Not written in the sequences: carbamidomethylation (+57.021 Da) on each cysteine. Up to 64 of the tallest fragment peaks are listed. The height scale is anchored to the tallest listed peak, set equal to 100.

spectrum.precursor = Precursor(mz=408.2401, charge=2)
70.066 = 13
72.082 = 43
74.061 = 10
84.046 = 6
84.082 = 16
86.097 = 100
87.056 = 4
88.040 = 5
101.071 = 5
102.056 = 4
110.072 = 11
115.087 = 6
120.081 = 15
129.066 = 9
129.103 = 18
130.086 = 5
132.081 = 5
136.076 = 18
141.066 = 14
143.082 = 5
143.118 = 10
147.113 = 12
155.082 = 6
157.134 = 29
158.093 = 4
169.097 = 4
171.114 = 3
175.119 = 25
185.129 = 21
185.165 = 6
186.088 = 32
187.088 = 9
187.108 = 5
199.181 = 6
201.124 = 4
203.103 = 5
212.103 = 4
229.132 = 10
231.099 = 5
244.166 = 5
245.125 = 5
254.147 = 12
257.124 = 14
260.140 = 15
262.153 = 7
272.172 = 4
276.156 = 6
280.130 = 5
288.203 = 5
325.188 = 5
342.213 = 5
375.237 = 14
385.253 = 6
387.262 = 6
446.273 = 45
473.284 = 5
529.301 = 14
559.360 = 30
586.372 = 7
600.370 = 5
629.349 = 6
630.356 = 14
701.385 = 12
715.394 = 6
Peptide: GGAALALSR (firm)
Modifications: none | Explained intensity: 38% | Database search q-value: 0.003 | Organism: Sordaria macrospora | Observed mass: 814.466 Da | Order not fixed by the main ion series: G1-A3
Fragment annotation:
- 175.12: y1
- 262.15: y2
- 375.24: y3
- 446.27: y4
- 559.36: y5
- 186.09: b3
- 257.12: b4
- 245.13: y2-NH3
- 342.21: y7-H2O^2+
- 87.06: a2
- 158.09: a3
- 229.13: a4
- 86.10: immonium L/I

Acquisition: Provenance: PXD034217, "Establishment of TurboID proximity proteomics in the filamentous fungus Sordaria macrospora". Organism(s): Sordaria macrospora. The protease here was trypsin. For these measurements the instrument was Q Exactive HF. Charge deconvolution was applied to those fragments whose charge was readable.